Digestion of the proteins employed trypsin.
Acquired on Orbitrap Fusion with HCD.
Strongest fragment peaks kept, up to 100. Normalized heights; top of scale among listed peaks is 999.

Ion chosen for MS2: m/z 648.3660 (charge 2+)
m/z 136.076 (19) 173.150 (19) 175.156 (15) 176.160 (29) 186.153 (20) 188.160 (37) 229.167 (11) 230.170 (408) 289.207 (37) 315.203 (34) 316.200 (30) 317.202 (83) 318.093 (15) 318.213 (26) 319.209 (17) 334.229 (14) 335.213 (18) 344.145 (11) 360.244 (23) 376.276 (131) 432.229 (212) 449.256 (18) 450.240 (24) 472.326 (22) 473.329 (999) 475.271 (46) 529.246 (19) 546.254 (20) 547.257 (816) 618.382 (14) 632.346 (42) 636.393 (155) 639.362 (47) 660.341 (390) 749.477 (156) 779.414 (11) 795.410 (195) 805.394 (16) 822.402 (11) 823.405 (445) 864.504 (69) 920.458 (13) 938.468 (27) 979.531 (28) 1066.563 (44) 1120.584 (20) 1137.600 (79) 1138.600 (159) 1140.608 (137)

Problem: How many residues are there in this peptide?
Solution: It contains 7 residues.

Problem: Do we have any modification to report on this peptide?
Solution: Yes: a TMT 6/10/11-plex tag on the N-terminus and a TMT 6/10/11-plex tag on K7.

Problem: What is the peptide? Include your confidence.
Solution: (+229.16)-SDDLYPK(+229.16) (0.99)

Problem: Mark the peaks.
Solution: 376.276 is y1 +K(+229.16); 473.329 is y2 +P; 636.393 is y3 +Y; 749.477 is y4 +L; 864.504 is y5 +D; 979.531 is y6 +D; 317.202 is b1 +(+229.16)-S; 432.229 is b2 +D; 547.257 is b3 +D; 660.341 is b4 +L; 823.405 is b5 +Y; 920.458 is b6 +P; 618.382 is y3-H2O; 529.246 is b3-H2O; 805.394 is b5-H2O; 289.207 is a1; 632.346 is a4; 795.410 is a5; 639.362 is p-H2O++; 344.145 is int. DDL; 136.076 is Y immonium; 230.170 is cleaved tag

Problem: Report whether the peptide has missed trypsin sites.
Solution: No.

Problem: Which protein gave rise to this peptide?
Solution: IP05783p (GstE9-RA, D8FT08), residues 90 to 96; the same sequence is also encoded elsewhere (other genes: 1).